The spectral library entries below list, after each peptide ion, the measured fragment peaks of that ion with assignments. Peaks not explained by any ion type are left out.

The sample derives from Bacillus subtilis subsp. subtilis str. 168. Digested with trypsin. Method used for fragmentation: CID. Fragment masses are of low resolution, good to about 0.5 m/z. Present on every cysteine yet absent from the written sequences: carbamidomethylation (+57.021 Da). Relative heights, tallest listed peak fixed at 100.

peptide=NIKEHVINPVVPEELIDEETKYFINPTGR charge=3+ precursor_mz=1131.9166
544.36	14	y5+
657.48	11	y6+
721.58	17	b6+
804.56	23	y7+
805.46	9	y7+ M+1
834.56	18	b7+
948.61	17	b8+
967.60	34	y8+
968.63	19	y8+ M+1
1076.46	100	y18++
1095.75	15	y9+
1196.76	16	y10+
1197.76	8	y10+ M+1
1226.81	14	b11-NH3+
1227.82	10	b11-NH3+ M+1
1243.81	36	b11+
1244.97	23	b11+ M+1
1281.04	48	y22++
1337.64	96	y23++
1387.10	21	y24++
1454.77	19	y12+
1455.72	59	y25++
1569.91	12	y13+
Match confidence: 99%

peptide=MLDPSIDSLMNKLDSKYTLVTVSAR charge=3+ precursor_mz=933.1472
360.11	3	b3+
533.22	5	y5+
613.03	9	y11++
632.33	13	y6+
745.49	6	y7+
813.84	100	y22+++
846.40	16	y8+
852.22	51	y23+++
859.54	3	b8+
889.58	8	y24+++
895.00	12	b16++
976.70	7	b17++
1009.62	20	y9+
1010.71	10	y9+ M+1
1013.87	11	y18++
1027.08	3	b18++
1071.37	22	y19++
1127.89	8	y20++
1219.98	65	y22++
1224.72	4	y11+
1277.11	13	y23++ or b23++
1573.94	4	b14+
1574.87	3	b14+ M+1
Match confidence: 99%

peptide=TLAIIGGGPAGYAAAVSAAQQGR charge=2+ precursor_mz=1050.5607
488.28	11	y4+
559.38	11	y5+
630.40	16	y6+
683.50	14	b8+
717.38	100	y7+
718.47	21	y7+ M+1
816.57	30	y8+
817.38	10	y8+ M+1
851.61	29	b10+
887.56	28	y9+
888.52	15	y9+ M+1
908.24	28	y20++
958.55	39	y10+
959.56	10	y10+ M+1
1029.49	70	y11+
1030.67	16	y11+ M+1
1142.79	11	b13+
1192.80	20	y12+
1213.67	15	b14+
1249.74	37	y13+
1250.81	15	y13+ M+1
1284.79	10	b15+
1365.83	12	b16-H2O+
1383.86	30	b16+
1384.98	19	b16+ M+1
1417.83	52	y15+
1418.85	34	y15+ M+1
1474.96	28	y16+
1475.92	17	y16+ M+1
1531.89	23	y17+
1532.91	11	y17+ M+1
1589.00	61	y18+
1589.90	39	y18+ M+1
1741.06	10	b20+
Match confidence: 99%

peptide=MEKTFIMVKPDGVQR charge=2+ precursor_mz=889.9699
389.22	14	b3+
459.24	56	y4+
460.30	11	y4+ M+1
490.22	25	b4+
515.63	14	y9++
645.48	16	y11++
671.44	100	y6+
672.40	35	y6+ M+1
696.02	25	y12++
732.49	12	b6-H2O+
750.37	34	b6+
751.51	13	b6+ M+1
760.25	50	y13++
799.51	97	y7+
800.49	22	y7+ M+1
824.80	19	y14++
980.58	28	b8+
1029.63	75	y9+
1030.63	44	y9+ M+1
1108.74	25	b9+
1109.79	16	b9+ M+1
1142.79	42	y10+
1143.62	18	y10+ M+1
1289.82	31	y11+
1290.81	15	y11+ M+1
1320.76	13	b11+
Match confidence: 99%